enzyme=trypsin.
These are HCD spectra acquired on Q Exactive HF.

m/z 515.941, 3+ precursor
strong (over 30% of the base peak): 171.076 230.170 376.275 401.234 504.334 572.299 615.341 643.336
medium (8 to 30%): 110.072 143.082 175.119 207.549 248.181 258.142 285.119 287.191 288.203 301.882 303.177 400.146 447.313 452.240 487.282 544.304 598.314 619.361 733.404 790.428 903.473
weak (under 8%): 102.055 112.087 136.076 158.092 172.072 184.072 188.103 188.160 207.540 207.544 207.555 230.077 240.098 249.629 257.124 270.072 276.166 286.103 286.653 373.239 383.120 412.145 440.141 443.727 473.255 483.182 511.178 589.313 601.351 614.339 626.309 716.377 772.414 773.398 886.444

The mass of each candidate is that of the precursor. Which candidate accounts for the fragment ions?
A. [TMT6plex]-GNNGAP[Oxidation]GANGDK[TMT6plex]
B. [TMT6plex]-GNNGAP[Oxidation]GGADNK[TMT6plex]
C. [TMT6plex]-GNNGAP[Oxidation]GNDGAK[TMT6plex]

C ([TMT6plex]-GNNGAP[Oxidation]GNDGAK[TMT6plex]).

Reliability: 0.90
Peak identities:
- int(P[Oxidation]G-CO), 143.082
- int(P[Oxidation]G), 171.076
- int(NG), 172.072
- int(ND), 230.077
- whole tag, 230.170
- int(P[Oxidation]GN), 285.119
- b_1, 287.191
- a_2, 373.239
- y_1, 376.275
- int(P[Oxidation]GND), 400.146
- b_2, 401.234
- y_7-NH3(2+), 443.727
- y_2, 447.313
- y_7(2+), 452.240
- a_3, 487.282
- y_3, 504.334
- a_4, 544.304
- b_4, 572.299
- y_4-H2O, 601.351
- a_5, 615.341
- y_4, 619.361
- b_5-NH3, 626.309
- b_5, 643.336
- y_5-NH3, 716.377
- y_5, 733.404
- y_6-H2O, 772.414
- y_6-NH3, 773.398
- y_6, 790.428
- y_7-NH3, 886.444
- y_7, 903.473